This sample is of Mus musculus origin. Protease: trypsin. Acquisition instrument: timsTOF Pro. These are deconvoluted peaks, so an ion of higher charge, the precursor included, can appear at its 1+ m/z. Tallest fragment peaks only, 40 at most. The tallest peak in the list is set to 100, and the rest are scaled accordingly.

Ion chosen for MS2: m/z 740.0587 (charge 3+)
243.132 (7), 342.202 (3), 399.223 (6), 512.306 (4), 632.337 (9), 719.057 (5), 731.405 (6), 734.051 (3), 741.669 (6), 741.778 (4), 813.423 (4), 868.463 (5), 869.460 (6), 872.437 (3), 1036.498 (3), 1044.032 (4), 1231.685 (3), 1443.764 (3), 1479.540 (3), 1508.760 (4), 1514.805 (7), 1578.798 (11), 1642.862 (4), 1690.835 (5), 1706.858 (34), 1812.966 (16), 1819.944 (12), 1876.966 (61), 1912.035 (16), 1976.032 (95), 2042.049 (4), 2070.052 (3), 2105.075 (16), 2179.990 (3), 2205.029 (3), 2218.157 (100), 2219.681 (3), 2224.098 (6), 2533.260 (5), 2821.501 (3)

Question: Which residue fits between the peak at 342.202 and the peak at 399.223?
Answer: For a gap of 57.021, the match is glycine (G), with residue mass 57.021.

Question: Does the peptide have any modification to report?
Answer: Yes, this peptide has oxidation on M8.

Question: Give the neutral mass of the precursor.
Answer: 2217.154 Da; that is (m/z − 1.00728) times 3.

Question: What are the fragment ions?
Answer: [(243.132, "b2+"), (342.202, "b3+"), (399.223, "b4+"), (512.306, "b5+"), (632.337, "y5+"), (731.405, "y6+"), (734.051, "p-H2O+++"), (868.463, "y7+"), (1044.032, "y18-H2O++"), (1231.685, "y10+"), (1443.764, "y12-CH4SO+"), (1514.805, "y13-CH4SO+"), (1578.798, "y13+"), (1642.862, "y14-CH4SO+"), (1706.858, "y14+"), (1812.966, "y16-CH4SO+"), (1819.944, "y15+"), (1876.966, "y16+"), (1912.035, "y17-CH4SO+"), (1976.032, "y17+"), (2105.075, "y18+"), (2218.157, "p+")]

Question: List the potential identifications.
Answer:
1) LEVGIQAM[Oxidation]EHLIHVLQTDR | very high, 99%

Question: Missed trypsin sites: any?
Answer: There are none.

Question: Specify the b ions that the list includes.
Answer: b2, b3, b4 and b5.

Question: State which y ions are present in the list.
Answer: y5, y6, y7, y10, y13, y14, y15, y16, y17 and y18.

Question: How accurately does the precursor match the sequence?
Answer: Error in ppm: -1.5 (calculated m/z 740.0598).